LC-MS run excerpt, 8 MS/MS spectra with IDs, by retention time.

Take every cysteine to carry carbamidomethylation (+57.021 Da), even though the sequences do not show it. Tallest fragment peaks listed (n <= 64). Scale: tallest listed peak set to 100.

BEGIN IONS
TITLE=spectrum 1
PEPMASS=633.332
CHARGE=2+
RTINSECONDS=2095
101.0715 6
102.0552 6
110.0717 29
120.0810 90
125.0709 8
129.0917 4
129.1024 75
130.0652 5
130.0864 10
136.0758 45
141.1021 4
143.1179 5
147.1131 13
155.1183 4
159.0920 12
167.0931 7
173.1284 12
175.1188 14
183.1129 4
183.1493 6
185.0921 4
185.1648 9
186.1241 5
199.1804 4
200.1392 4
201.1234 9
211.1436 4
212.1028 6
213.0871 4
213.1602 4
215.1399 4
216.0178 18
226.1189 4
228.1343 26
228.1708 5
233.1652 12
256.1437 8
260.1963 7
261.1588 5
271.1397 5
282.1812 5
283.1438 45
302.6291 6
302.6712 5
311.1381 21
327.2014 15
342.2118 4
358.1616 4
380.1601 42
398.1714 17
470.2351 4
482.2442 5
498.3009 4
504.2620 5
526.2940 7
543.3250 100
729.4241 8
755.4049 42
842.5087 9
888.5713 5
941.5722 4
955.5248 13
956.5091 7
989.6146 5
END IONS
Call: FYSIPDPIASR 0.98
Bonds covered: 5 of 10; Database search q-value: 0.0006
Fragment assignments:
- immonium F, 120.0810
- immonium Y, 136.0758
- internal SI-CO, 173.1284
- y1, 175.1188
- internal SI-H2O, 183.1129
- internal IP-CO, 183.1493
- internal PD-CO, 185.0921
- internal SI, 201.1234
- internal IP, 211.1436
- internal PD, 213.0871
- internal PIA, 282.1812
- a2, 283.1438
- b2, 311.1381
- b3-H2O, 380.1601
- b3, 398.1714
- y5-NH3, 526.2940
- y5, 543.3250
- y7, 755.4049
- y9, 955.5248

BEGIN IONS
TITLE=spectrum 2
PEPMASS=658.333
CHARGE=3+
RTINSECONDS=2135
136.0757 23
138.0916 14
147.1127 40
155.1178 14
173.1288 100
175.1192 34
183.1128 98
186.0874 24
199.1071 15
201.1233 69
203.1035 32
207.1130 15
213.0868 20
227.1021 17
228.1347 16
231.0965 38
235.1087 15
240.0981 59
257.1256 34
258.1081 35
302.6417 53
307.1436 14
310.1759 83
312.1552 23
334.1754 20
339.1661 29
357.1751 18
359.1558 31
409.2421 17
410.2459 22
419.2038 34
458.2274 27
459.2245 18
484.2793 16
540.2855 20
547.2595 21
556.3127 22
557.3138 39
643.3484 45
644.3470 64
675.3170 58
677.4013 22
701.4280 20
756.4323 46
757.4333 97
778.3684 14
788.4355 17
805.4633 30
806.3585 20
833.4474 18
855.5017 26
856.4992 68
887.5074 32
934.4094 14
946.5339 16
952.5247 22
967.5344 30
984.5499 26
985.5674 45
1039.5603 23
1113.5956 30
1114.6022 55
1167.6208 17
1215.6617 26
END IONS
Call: RFDQQMQSFQNLFKR 0.90
Bonds covered: 9 of 14; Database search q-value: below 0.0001
Fragment assignments:
- y1, 175.1192
- b3, 419.2038
- b4, 547.2595
- b5, 675.3170
- y5, 677.4013
- y6-NH3, 788.4355
- y6, 805.4633
- b6, 806.3585
- b7, 934.4094
- y7, 952.5247
- y8, 1039.5603
- y9, 1167.6208

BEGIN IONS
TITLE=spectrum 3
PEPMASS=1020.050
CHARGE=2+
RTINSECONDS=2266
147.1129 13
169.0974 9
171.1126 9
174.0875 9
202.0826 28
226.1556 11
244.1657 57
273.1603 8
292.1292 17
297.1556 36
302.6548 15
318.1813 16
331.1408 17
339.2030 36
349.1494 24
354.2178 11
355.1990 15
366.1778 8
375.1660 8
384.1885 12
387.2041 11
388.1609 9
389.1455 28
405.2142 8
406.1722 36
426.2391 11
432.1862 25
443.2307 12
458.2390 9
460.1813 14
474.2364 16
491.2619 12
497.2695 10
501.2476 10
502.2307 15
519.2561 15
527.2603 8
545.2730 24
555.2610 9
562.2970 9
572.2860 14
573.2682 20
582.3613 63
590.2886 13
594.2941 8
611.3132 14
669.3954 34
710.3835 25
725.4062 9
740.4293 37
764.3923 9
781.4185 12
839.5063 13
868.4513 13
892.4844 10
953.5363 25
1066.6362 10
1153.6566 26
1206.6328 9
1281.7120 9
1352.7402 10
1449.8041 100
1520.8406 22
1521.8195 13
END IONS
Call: NSFGLAPAQSLNVASPLQPK 0.99
Bonds covered: 15 of 19; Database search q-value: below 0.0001
Fragment assignments:
- y1, 147.1129
- internal AP, 169.0974
- internal GL, 171.1126
- a2, 174.0875
- b2, 202.0826
- y2-H2O, 226.1556
- y2, 244.1657
- internal SFG, 292.1292
- internal PAQ, 297.1556
- internal FGL, 318.1813
- b3-H2O, 331.1408
- internal PLQ, 339.2030
- b3, 349.1494
- y3-NH3, 355.1990
- internal PAQS, 384.1885
- b4-H2O, 388.1609
- b4-NH3, 389.1455
- internal SFGL, 405.2142
- b4, 406.1722
- a5, 491.2619
- internal PAQSL, 497.2695
- b5-H2O, 501.2476
- b5-NH3, 502.2307
- b5, 519.2561
- a6, 562.2970
- b6-H2O, 572.2860
- b6-NH3, 573.2682
- y5, 582.3613
- b6, 590.2886
- internal PAQSLN, 611.3132
- y6, 669.3954
- y14 2+, 725.4062
- y7, 740.4293
- y8, 839.5063
- y9, 953.5363
- y11, 1153.6566
- y12, 1281.7120
- y13, 1352.7402
- y14, 1449.8041
- y15, 1520.8406

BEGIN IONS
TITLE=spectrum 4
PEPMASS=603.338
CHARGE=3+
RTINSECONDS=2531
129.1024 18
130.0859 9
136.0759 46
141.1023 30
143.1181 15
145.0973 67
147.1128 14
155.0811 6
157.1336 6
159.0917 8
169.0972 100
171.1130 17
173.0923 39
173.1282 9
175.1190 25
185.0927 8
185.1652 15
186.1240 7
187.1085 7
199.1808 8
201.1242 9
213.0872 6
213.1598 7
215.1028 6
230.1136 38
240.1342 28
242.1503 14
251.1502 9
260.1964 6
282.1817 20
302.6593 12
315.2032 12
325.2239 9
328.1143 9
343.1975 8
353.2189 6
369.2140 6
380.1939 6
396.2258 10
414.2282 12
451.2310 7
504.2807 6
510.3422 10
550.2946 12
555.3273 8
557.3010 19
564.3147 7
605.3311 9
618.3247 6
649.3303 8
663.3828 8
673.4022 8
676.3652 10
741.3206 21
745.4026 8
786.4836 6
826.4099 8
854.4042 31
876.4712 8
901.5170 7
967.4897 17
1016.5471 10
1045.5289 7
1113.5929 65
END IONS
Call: TAGLAPAIPDDLYHLIK 0.99
Bonds covered: 11 of 16; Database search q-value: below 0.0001
Fragment assignments:
- y1-H2O, 129.1024
- y1-NH3, 130.0859
- immonium Y, 136.0759
- a2, 145.0973
- y1, 147.1128
- b2-H2O, 155.0811
- b2, 173.0923
- b3, 230.1136
- internal APA, 240.1342
- internal AGL, 242.1503
- y2, 260.1964
- internal LAP, 282.1817
- a4, 315.2032
- internal PDD, 328.1143
- b4, 343.1975
- internal LAPA, 353.2189
- b5-H2O, 396.2258
- y4, 510.3422
- y9 2+, 557.3010
- b7-H2O, 564.3147
- y10-NH3 2+, 605.3311
- y5, 673.4022
- internal PDDLYH, 741.3206
- y6, 786.4836
- y7, 901.5170
- y8, 1016.5471
- y9, 1113.5929

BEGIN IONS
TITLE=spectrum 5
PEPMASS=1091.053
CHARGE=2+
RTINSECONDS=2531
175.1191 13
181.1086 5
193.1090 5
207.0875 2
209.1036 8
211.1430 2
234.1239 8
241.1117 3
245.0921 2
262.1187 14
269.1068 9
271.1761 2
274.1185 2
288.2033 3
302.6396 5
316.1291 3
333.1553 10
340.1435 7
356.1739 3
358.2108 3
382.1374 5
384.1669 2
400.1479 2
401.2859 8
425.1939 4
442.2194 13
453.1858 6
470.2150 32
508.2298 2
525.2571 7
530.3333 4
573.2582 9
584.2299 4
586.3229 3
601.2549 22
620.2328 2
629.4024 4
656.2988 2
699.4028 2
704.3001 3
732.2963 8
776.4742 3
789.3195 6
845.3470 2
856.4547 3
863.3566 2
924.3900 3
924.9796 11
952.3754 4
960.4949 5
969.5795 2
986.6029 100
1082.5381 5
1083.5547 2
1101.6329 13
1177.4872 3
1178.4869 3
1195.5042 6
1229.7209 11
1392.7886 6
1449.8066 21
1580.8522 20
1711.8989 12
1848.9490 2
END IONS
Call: NFAHMMGYKDPLFVELLR 0.99
Bonds covered: 15 of 17; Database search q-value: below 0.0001
Fragment assignments:
- y1, 175.1191
- internal AH-CO, 181.1086
- internal AH, 209.1036
- internal PL, 211.1430
- a2, 234.1239
- internal HM-CO, 241.1117
- b2-NH3, 245.0921
- b2, 262.1187
- internal HM, 269.1068
- y2-NH3, 271.1761
- y2, 288.2033
- b3-NH3, 316.1291
- b3, 333.1553
- internal AHM, 340.1435
- internal FAH, 356.1739
- internal PLF, 358.2108
- internal HMM, 400.1479
- y3, 401.2859
- a4, 442.2194
- b4-NH3, 453.1858
- b4, 470.2150
- y4, 530.3333
- a5, 573.2582
- b5-NH3, 584.2299
- internal PLFVE, 586.3229
- b5, 601.2549
- y5, 629.4024
- a6, 704.3001
- b6, 732.2963
- y6, 776.4742
- b7, 789.3195
- y14 2+, 856.4547
- a8, 924.3900
- y15 2+, 924.9796
- b8, 952.3754
- y16 2+, 960.4949
- y8-NH3, 969.5795
- y8, 986.6029
- precursor-NH3 2+, 1082.5381
- y9, 1101.6329
- b10-H2O, 1177.4872
- b10-NH3, 1178.4869
- b10, 1195.5042
- y10, 1229.7209
- y11, 1392.7886
- y12, 1449.8066
- y13, 1580.8522
- y14, 1711.8989
- y15, 1848.9490

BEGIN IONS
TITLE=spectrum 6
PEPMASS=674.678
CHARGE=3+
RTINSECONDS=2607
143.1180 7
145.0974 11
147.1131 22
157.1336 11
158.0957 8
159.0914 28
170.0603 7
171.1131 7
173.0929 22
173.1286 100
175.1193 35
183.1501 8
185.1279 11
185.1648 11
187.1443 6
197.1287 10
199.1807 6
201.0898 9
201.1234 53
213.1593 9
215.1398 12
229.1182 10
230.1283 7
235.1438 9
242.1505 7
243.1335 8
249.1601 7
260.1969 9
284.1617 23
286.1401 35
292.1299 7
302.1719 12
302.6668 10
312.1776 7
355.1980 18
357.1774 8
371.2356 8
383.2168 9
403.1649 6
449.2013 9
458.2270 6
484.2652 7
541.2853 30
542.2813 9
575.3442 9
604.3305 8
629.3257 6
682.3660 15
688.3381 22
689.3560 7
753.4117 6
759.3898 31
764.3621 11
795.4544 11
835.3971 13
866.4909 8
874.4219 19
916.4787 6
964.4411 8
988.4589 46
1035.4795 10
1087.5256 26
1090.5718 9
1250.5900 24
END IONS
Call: ELYQLALGVAEACSQEIK 0.99
Bonds covered: 8 of 17; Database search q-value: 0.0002
Fragment assignments:
- y1, 147.1131
- a2, 215.1398
- b2, 243.1335
- y2, 260.1969
- y5 2+, 302.6668
- y5, 604.3305
- b5-H2O, 629.3257
- y6, 764.3621
- y7, 835.3971
- y8, 964.4411
- y9, 1035.4795
Probably co-isolated: SLTALGDIYVNDAFGTAHR, 3+, precursor 674.34. Ions: y1 175.1193, b2 201.1234, b3 302.1719, y2 312.1776, y3 383.2168, y4 484.2652, y5 541.2853, y7 759.3898, y8 874.4219, y9 988.4589, y10 1087.5256, y11 1250.5900

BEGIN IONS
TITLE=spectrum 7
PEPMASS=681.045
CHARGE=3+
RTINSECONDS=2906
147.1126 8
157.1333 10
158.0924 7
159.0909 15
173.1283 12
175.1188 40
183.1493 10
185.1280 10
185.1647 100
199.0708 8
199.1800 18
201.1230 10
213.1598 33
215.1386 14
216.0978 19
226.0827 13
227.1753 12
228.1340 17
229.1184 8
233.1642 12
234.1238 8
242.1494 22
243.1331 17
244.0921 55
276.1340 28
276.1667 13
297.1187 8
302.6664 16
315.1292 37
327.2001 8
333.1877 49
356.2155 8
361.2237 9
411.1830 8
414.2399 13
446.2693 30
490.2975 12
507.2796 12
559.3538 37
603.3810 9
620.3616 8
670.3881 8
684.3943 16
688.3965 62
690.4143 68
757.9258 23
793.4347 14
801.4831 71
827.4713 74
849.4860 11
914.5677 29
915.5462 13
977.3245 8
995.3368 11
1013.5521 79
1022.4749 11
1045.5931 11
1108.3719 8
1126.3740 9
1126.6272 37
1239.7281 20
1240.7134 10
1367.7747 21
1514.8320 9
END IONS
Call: VLNEAFGALLWHSITLTR 0.99
Bonds covered: 13 of 17; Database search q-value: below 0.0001
Fragment assignments:
- internal AL-CO, 157.1333
- y1-NH3, 158.0924
- immonium W, 159.0909
- internal SI-CO, 173.1283
- y1, 175.1188
- internal AL, 185.1280
- a2, 185.1647
- internal LL-CO, 199.1800
- internal SI, 201.1230
- b2, 213.1598
- internal IT, 215.1386
- internal NE-CO, 216.0978
- internal NE-H2O, 226.0827
- internal LL, 227.1753
- internal LN, 228.1340
- internal GAL, 242.1494
- internal NE, 244.0921
- internal AFG, 276.1340
- y2, 276.1667
- internal NEA-H2O, 297.1187
- internal NEA, 315.1292
- b3, 327.2001
- y7 2+, 414.2399
- y4, 490.2975
- y8 2+, 507.2796
- y5, 603.3810
- y10 2+, 620.3616
- y12 2+, 684.3943
- y6, 690.4143
- y13 2+, 757.9258
- y7, 827.4713
- y8, 1013.5521
- y9, 1126.6272
- y10, 1239.7281
- y12, 1367.7747
- y13, 1514.8320
Probably co-isolated: AMDGM[Oxidation]GTDEAMIIEILGTR, 3+, precursor 680.65. Ions: y3 333.1877, y4 446.2693, y5 559.3538, y6 688.3965, y7 801.4831, y8 914.5677, b10 995.3368

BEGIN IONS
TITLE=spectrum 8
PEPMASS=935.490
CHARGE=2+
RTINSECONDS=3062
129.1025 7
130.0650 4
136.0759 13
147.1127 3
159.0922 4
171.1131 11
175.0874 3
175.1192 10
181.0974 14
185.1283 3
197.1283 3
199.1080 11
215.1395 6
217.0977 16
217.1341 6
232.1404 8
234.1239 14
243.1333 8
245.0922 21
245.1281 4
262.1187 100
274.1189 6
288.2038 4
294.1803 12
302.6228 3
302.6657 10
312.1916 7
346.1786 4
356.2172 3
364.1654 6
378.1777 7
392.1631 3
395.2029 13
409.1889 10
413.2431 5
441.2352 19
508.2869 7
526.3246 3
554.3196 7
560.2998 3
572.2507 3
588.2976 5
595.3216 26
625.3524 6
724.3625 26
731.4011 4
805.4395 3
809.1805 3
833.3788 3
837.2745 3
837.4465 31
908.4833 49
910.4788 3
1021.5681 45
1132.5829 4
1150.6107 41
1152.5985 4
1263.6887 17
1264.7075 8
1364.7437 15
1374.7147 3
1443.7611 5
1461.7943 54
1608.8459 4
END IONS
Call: FNFPTLELALESIYGR 0.99
Bonds covered: 14 of 15; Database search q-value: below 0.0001
Fragment assignments:
- immonium Y, 136.0759
- internal PT-CO, 171.1131
- y1, 175.1192
- internal PT-H2O, 181.0974
- internal LA, 185.1283
- internal TL-H2O, 197.1283
- internal PT, 199.1080
- internal TL, 215.1395
- internal FP-CO, 217.1341
- y2, 232.1404
- a2, 234.1239
- internal LE, 243.1333
- b2-NH3, 245.0922
- internal FP, 245.1281
- b2, 262.1187
- internal PTL-H2O, 294.1803
- internal PTL, 312.1916
- internal FPT, 346.1786
- internal LEL, 356.2172
- y3-NH3, 378.1777
- b3-NH3, 392.1631
- y3, 395.2029
- b3, 409.1889
- internal PTLE, 441.2352
- y4, 508.2869
- internal PTLEL, 554.3196
- y5, 595.3216
- internal PTLELA, 625.3524
- y6, 724.3625
- y13 2+, 731.4011
- y7, 837.4465
- y8, 908.4833
- y9, 1021.5681
- y10, 1150.6107
- y11, 1263.6887
- y12, 1364.7437
- y13, 1461.7943

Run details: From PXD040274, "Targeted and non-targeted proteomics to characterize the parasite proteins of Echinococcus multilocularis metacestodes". Taxon: Echinococcus multilocularis. Sample conditions: material: metacestode vesicle tissue; method: nanoLC C18, Q Exactive, data-dependent label-free. Peptides were produced with trypsin as the protease. Ions fragmented via HCD.